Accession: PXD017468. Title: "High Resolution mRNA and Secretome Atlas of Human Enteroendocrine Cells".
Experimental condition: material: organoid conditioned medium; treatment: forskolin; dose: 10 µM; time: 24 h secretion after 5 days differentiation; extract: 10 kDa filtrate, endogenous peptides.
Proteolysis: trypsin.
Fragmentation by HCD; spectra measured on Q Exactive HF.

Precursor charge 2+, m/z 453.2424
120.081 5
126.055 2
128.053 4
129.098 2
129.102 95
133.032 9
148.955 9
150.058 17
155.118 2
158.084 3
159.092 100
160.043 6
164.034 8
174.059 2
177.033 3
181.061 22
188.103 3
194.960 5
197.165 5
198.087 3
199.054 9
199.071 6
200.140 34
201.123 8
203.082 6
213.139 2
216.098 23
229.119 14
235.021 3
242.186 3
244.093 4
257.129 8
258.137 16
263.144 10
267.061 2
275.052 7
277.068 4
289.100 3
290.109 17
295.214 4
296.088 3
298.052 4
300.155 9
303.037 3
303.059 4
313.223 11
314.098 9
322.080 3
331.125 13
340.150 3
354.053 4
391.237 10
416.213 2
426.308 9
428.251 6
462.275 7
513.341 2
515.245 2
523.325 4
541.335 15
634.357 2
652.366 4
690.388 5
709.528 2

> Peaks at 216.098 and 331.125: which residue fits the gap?
With a residue mass of 115.027, aspartate (D) matches the gap of 115.027.

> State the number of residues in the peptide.
It has 8 residues.

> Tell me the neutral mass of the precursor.
904.470 Da, where the mass equals 2 times (m/z − 1.00728).

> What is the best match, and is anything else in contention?
1. SQDLAKIM (99%)

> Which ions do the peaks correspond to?
150.06  y1+
188.10  a2+
198.09  b2-H2O+
199.07  b2-NH3+
216.10  b2+
263.14  y2+
314.10  b3-NH3+
331.13  b3+
391.24  y3+
462.28  y4+
515.25  b5+
690.39  y6+

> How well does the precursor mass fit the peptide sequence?
Calculated m/z 453.2417 implies an error of +1.6 ppm.

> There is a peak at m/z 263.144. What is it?
Assignment for m/z 263.144: y2+, i.e. the last 2 residues (IM), charge 1+.

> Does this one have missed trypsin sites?
The peptide has 1, after K6.

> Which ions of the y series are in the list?
y1, y2, y3, y4 and y6.